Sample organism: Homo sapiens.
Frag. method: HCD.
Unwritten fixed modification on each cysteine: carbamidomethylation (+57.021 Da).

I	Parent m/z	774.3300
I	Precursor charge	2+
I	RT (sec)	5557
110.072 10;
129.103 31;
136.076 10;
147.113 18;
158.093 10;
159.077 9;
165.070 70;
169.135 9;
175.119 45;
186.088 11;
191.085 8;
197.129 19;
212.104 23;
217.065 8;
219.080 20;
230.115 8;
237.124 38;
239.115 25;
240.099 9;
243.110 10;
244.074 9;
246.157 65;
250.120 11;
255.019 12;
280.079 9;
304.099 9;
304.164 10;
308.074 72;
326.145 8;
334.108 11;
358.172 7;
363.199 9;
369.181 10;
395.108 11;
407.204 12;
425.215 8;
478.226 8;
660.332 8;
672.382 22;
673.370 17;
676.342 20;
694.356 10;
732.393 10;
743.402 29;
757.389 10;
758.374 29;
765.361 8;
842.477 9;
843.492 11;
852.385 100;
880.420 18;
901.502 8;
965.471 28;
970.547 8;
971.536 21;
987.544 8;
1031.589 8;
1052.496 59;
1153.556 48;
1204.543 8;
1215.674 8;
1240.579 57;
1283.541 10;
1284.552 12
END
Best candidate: M[Oxidation]CSTSISNFEEAR 99%
Molecular formula: C61H98N18O25S2; Precursor mass error: +4.0 ppm; Protein match: Protein GUCD1 (GUCD1, Q96NT3); Residues: 212-224; Taxon: Homo sapiens; Neutral mass: 1546.645 Da
Fragment ions: 175.119 y(1), 246.157 y(2), 765.361 y(6), 852.385 y(7), 965.471 y(8), 1052.496 y(9), 1153.556 y(10), 1240.579 y(11), 308.074 b(2), 395.108 b(3), 158.093 y(1)-NH3, 358.172 y(3)-NH3, 244.074 b(2)-CH4SO, 280.079 a(2)